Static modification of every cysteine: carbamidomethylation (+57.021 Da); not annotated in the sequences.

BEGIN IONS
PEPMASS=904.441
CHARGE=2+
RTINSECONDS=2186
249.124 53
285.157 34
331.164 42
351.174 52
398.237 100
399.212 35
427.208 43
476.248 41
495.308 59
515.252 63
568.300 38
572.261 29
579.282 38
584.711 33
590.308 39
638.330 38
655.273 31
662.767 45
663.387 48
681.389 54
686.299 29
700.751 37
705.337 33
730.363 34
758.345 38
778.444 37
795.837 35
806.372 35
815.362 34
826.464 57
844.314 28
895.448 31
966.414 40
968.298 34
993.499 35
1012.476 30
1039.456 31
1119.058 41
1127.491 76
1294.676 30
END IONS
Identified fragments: y4 at 331.164; y6 +PS at 515.252; y7 +G at 572.261; y9 +GG at 686.299; y10 +E at 815.362; y14 at 1127.491; b4 at 398.237; b7 +PVS at 681.389; b8 +P at 778.444; b7-18 at 663.387; p-18(2+) at 895.448; internal-LGN at 285.157
Peptide candidates: {"LLGNPVSPSGAEGGGPSGPSA": "90%"}
Mods: none; Elemental formula: C76H122N22O29; Calculated mass: 1806.8748 Da; Matched intensity: 35%; Bonds covered: 8 of 20; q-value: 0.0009; From protein: Uncharacterized protein (CHLRE_02g077200v5, A0A2K3E093); Protein positions: 238-258; Taxon: Chlamydomonas reinhardtii; Neutral mass: 1806.867 Da

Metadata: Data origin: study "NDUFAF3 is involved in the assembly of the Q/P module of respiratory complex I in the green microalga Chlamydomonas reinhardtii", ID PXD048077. Sample origin: Chlamydomonas reinhardtii. The sample: material: purified mitochondria; extract: immunoprecipitation eluate. The protein sample was treated with trypsin for digestion. Mass spectrometer used: Q Exactive.